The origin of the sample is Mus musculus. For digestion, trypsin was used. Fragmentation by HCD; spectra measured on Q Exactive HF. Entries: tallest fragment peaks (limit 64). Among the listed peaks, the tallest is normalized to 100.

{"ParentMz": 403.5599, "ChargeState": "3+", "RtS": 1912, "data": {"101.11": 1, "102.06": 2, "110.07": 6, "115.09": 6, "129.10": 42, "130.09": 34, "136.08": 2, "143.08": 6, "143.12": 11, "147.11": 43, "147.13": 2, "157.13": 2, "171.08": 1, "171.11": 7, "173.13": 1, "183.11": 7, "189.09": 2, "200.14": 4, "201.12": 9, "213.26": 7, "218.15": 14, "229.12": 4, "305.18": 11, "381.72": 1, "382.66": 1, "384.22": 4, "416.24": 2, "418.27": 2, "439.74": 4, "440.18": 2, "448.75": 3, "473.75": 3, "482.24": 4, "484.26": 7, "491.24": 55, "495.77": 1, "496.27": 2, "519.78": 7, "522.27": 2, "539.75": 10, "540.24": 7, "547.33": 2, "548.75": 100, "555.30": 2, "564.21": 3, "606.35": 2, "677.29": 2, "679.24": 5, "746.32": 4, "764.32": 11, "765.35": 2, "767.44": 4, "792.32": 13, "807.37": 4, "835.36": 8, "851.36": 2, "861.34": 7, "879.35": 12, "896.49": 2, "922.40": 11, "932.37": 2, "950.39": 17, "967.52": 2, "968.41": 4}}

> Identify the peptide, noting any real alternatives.
VAAAEGHVEVVK [99%]

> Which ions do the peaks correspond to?
101.11 = Imm-K; 102.06 = Imm-E; 110.07 = Imm-H; 129.10 = y1-H2O; 130.09 = y1-NH3; 143.12 = a2; 147.11 = y1; 171.11 = b2; 173.13 = y3^2; 384.22 = y7^2; 439.74 = y8-H2O^2; 448.75 = y8^2; 484.26 = y9^2; 519.78 = y10^2; 555.30 = y11^2; 767.44 = y7; 896.49 = y8; 967.52 = y9

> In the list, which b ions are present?
b2.

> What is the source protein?
Glutaminase kidney isoform, mitochondrial (Gls, D3Z7P3), residues 597 to 608.

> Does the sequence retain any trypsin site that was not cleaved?
There are none.

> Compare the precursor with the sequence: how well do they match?
Computed m/z 403.5593, giving +1.5 ppm error.